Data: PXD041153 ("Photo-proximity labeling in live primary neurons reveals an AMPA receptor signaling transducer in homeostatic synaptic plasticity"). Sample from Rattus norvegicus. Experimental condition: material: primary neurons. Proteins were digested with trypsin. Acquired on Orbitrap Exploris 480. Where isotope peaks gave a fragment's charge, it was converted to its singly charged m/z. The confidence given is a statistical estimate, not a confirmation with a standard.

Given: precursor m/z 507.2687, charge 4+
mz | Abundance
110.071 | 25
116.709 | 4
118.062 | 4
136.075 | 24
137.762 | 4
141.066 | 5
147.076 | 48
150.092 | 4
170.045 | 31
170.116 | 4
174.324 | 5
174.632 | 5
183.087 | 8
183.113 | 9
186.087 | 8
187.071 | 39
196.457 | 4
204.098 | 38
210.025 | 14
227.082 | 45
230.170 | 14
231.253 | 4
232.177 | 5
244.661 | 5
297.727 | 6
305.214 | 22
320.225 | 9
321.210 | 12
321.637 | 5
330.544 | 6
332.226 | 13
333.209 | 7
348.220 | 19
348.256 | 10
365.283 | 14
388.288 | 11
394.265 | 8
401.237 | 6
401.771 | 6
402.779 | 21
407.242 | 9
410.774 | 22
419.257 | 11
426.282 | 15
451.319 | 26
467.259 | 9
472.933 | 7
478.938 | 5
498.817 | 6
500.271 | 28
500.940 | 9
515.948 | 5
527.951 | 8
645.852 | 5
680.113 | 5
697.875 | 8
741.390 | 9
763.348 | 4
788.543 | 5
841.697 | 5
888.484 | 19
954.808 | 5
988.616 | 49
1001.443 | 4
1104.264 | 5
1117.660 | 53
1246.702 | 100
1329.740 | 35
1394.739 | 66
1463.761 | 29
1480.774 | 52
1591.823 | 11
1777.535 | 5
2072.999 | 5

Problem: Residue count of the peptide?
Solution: 12 residues in total.

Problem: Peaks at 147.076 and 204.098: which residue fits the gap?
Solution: The gap comes to 57.022. The residue that fits is glycine (G), residue mass 57.021.

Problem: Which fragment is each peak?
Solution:
147.076,y1
204.098,y2
419.257,b1
988.616,b3
1117.660,b4
1246.702,b5
1480.774,b7
186.087,y2-H2O
187.071,y2-NH3
1329.740,b6-CH4SO
110.071,immonium H
305.214,whole tag

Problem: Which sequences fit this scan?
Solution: {"(tmtpro)-NHK(tmtpro)EEM(ox)SQLTGQ": "95%"}

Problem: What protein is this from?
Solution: Keratin, type I cytoskeletal 9 (KRT9, P35527, Homo sapiens), residues 291 to 302.

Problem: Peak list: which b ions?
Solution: b1, b3, b4, b5 and b7.